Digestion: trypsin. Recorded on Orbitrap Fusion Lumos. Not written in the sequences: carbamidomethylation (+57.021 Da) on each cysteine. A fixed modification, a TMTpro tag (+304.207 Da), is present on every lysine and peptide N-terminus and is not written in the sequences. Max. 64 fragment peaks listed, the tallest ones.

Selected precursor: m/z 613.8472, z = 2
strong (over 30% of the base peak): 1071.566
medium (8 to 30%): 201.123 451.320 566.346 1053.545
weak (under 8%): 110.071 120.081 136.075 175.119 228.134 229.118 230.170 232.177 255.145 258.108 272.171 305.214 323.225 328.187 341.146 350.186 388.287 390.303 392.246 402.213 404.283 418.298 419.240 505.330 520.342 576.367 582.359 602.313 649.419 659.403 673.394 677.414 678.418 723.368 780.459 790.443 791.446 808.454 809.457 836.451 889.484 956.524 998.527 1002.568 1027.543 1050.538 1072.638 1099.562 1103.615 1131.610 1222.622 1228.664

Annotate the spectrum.
imm. F 120.081 | y1+ 175.119 | y2-NH3+ 255.145 | y2+ 272.171 | whole tag 305.214 | b1+ 392.246 | y3-NH3+ 402.213 | y3+ 419.240 | b2+ 505.330 | b3+ 576.367 | a4+ 649.419 | b4-H2O+ 659.403 | b4+ 677.414 | a5+ 780.459 | b5-H2O+ 790.443 | b5+ 808.454

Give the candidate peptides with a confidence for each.
SLATMFPR (firm)